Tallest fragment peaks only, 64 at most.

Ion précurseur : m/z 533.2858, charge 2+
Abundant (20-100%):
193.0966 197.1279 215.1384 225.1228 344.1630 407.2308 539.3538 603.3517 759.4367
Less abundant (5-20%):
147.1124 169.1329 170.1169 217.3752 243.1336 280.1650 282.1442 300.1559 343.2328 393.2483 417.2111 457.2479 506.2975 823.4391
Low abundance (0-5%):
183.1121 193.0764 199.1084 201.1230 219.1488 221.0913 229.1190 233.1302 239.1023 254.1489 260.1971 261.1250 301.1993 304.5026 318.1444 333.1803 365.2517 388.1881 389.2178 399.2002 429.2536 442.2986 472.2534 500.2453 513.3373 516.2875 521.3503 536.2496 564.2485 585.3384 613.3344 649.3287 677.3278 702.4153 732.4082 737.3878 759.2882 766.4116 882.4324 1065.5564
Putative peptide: EIGYPVM[Oxidation]IK
Estimated probability: 99%
Molecular formula: C49H80N10O14S
Calculated mass: 1064.5576 Da
Error: -0.5 ppm
Bond coverage: 7 of 8
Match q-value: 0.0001
Source protein: Propionyl-CoA carboxylase alpha chain, mitochondrial (PCCA, P05165)
Residues: 211-219
Organism: Homo sapiens
Order not shown by the fragments: E1-I2
Peak labels:
ion	m/z
y1 +K	147.1124
y2 +I	260.1971
y3 +M[Oxidation]	407.2308
y4 +V	506.2975
y5 +P	603.3517
y6 +Y	766.4116
y7 +G	823.4391
b2 +EI	243.1336
b3 +G	300.1559
y3-64	343.2328
y3-18	389.2178
y4-64	442.2986
y5-64	539.3538
y6-64	702.4153
y7-64	759.4367
b2-18	225.1228
b3-18	282.1442
a2	215.1384
precursor	1065.5564
int. PV-28	169.1329
int. GY-28	193.0966
int. PV	197.1279
int. GY	221.0913
int. YP-28	233.1302
int. YP	261.1250
int. GYP	318.1444
int. PVM[Oxidation]	344.1630
int. GYPV	417.2111
int. PVM[Oxidation]I	457.2479

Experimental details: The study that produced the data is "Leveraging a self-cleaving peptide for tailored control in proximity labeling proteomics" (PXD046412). The sample was sourced from Homo sapiens. Sample details: material: cells; extract: streptavidin pull-down of biotinylated proteins. Digest: trypsin. Run on Q Exactive HF. The peak lists were processed by MaxQuant, which moves fragments of known charge to their 1+ m/z.